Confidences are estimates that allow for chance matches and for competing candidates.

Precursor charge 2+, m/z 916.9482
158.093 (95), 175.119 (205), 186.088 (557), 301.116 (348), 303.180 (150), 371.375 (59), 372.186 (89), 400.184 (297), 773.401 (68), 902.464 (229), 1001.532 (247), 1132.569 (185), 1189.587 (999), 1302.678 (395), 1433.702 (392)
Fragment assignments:
175.119: y1 +R
303.180: y2 +Q
902.464: y7
1001.532: y8 +V
1132.569: y9 +M
1189.587: y10 +G
1302.678: y11 +L
1433.702: y12 +M
186.088: b2 +NA
301.116: b3 +D
400.184: b4 +V
158.093: a2
372.186: a4
Proposed peptide: NADVMLGMVEEIVEQR
Estimated confidence: 99%
Modifications: none | Error: +0.6 ppm | Intensity explained: 97% | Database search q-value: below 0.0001 | Residues whose order the peaks leave open: N1-A2, E10-E14

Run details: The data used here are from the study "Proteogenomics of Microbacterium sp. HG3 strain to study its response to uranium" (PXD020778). This sample is of Microbacterium sp. origin. The sample: strain: HG3. Proteolytic enzyme: trypsin. MS instrument: Q Exactive HF.